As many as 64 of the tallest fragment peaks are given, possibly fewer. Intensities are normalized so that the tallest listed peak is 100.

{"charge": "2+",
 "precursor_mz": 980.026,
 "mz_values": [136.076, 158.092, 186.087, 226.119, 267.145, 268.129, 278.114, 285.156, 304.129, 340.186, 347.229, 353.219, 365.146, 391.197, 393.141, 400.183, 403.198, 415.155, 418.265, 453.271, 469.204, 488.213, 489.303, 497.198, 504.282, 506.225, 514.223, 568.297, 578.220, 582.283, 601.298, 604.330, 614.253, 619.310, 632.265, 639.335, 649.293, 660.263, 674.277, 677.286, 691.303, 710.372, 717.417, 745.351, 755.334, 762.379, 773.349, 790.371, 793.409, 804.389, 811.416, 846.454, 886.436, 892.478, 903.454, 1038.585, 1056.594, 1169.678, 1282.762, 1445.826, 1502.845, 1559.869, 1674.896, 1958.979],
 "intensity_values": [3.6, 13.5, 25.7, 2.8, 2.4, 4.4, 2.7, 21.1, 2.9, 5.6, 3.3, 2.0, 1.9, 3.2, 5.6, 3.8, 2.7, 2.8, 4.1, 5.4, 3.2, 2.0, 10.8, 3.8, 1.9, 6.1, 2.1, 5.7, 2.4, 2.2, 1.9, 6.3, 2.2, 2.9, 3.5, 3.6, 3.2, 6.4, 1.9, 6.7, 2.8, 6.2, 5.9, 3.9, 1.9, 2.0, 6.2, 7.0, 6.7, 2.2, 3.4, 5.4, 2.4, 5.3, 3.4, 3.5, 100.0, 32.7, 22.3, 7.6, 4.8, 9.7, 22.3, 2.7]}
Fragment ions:
136.076,immonium Y
158.092,a2
186.087,b2
267.145,b3-18
268.129,b3-17
278.114,GGY internal
285.156,b3
340.186,PIE internal
347.229,y3
391.197,GGYL internal
393.141,DGGY internal
400.183,b4
418.265,y4
453.271,LPIE internal
489.303,y5
497.198,b6-17
514.223,b6
568.297,PIEID internal
604.330,y6
639.335,PIEIDA internal
649.293,a7
660.263,b7-17
677.286,b7
717.417,y7
762.379,a8
773.349,b8-17
790.371,b8
846.454,y8
886.436,b9-17
903.454,b9
1038.585,y10-18
1056.594,y10
1169.678,y11
1282.762,y12
1445.826,y13
1502.845,y14
1559.869,y15
1674.896,y16
First choice: NAVDGGYLLPIEIDAATVK
Posterior probability: 99%
Molecular formula: C88H143N21O29 | Theoretical neutral mass: 1958.0361 Da | Bonds covered: 14 of 18 | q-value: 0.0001 | Protein's organism: Nitrososphaera viennensis | Neutral mass: 1958.037 Da | Order taken from the database: N1-A2, P10-I11, T17-K19

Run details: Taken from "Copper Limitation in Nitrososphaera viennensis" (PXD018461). The sample material stems from Nitrososphaera viennensis EN76. Recorded for this sample: strain: EN76; material: cells; treatment: copper limitation (TETA chelator); time: 13 days; extract: TRIzol protein extract. enzyme=trypsin. The instrument used was Q Exactive Plus. The software merged each recognised isotope cluster into one peak at charge 1.